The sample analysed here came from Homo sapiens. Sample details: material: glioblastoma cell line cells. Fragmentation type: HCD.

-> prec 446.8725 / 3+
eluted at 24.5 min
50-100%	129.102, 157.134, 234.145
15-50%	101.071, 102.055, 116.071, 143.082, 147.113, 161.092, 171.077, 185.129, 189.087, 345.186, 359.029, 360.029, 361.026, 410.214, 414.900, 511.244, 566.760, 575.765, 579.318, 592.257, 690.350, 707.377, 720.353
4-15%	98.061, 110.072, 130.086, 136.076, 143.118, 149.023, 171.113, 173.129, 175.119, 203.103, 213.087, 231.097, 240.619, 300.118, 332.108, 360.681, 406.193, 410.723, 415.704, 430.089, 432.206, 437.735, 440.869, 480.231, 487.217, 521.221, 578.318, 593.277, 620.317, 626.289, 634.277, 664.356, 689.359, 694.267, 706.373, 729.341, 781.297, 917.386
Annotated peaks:
m/z 147.113: y(1)+ +K
m/z 234.145: y(2)+ +S
m/z 406.193: y(4)+ +GD
m/z 521.221: y(5)+ +D
m/z 592.257: y(6)+ +A
m/z 720.353: y(7)+ +K
m/z 360.681: y(7)++
m/z 410.214: y(8)++ +V
m/z 511.244: y(10)++ +SD
m/z 575.765: y(11)++ +E
m/z 626.289: y(12)++ +T
m/z 189.087: b(2)+ +ST
m/z 129.102: y(1)-H2O+
m/z 130.086: y(1)-NH3+
m/z 566.760: y(11)-H2O++
m/z 171.077: b(2)-H2O+
m/z 300.118: b(3)-H2O+
m/z 729.341: b(7)-H2O+
m/z 161.092: a(2)+
m/z 440.869: precursor-H2O+++
m/z 332.108: internal-ESD
m/z 102.055: E immonium
Putative peptide: STESDVKADGDSK
Est. probability: 0.99
Modified residues: none | Theoretical neutral mass: 1337.5947 Da | Precursor mass error: +0.7 ppm | Bond coverage: 10 of 12 | Protein match: Ribosomal biogenesis protein LAS1L (LAS1L, Q9Y4W2) | Species: Homo sapiens | Observed mass: 1337.596 Da | Residues the ladder does not order: S4-D5, G10-D11